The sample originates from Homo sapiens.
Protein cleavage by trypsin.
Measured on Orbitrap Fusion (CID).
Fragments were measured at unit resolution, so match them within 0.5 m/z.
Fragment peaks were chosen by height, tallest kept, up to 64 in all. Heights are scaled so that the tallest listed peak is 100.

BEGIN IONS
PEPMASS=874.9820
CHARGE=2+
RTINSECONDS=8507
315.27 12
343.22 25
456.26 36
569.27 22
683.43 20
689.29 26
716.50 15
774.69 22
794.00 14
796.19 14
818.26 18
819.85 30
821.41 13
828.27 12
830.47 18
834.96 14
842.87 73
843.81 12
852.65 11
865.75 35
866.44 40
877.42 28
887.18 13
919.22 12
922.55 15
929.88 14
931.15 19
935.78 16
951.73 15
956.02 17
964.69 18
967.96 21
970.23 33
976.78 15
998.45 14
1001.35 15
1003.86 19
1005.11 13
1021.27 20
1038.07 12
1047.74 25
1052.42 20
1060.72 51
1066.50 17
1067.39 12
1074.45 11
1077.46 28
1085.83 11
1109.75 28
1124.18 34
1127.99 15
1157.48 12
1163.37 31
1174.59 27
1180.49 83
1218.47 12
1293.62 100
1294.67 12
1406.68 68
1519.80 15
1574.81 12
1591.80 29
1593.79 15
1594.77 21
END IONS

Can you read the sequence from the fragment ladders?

Precursor: m/z 874.9820; charge: 2+; neutral mass: 1747.949 Da.

y ions in order from the C-terminus, measured from water plus a proton (19.018):
y 689.29: +670.27 = unidentified residues
y 818.26: +128.97 = E
y 1066.50: +248.24 = a gap that fits F + T, or M(+15.99) + T (order open)
y 1180.49: +113.99 = N
y 1293.62: +113.13 = L/I
y 1406.68: +113.06 = L/I
Final y -> MH+: 342.28 = L/I with the terminal +229.16

The b ions, taken from the N-terminus, build up from a proton (1.007):
b1 343.22: +342.21 = L/I with the terminal +229.16
b2 456.26: +113.04 = L/I
b3 569.27: +113.01 = L/I
b4 683.43: +114.16 = N
b5 830.47: +147.04 = F
b7 1060.72: +230.25 = a gap that fits D + D, or E + T, or M + V (order open)
b8 1174.59: +113.87 = N
b 1574.81: +400.22 = unidentified residues
Difference between MH+ less water and the last b ion: 156.14 = R

Across the two ladders, b 830.47 to the complement of y 818.26: 101.23 = T

The steps fix [TMT6plex]-LLLNFTEN[400.22]R, where a mass stands for residues that they leave open. Read L as L or I.

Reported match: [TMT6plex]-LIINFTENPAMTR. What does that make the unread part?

Gap 400.22 -> PAMT (400.178)
Total: 1747.949 Da calculated, 1747.949 Da from the precursor.

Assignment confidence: 99%
Annotated peaks: y11+ 1293.62 | y10+ 1180.49 | y12+ 1406.68 | b7+ 1060.72 | b2+ 456.26 | precursor-H2O++ 865.75 | b8+ 1174.59 | y6+ 689.29 | b1+ 343.22 | b3+ 569.27 | b4+ 683.43 | y7+ 818.26 | b5+ 830.47 | y9+ 1066.50 | y9+ iso1 1067.39 | b12+ 1574.81 | y11+ iso1 1294.67 | a1+ 315.27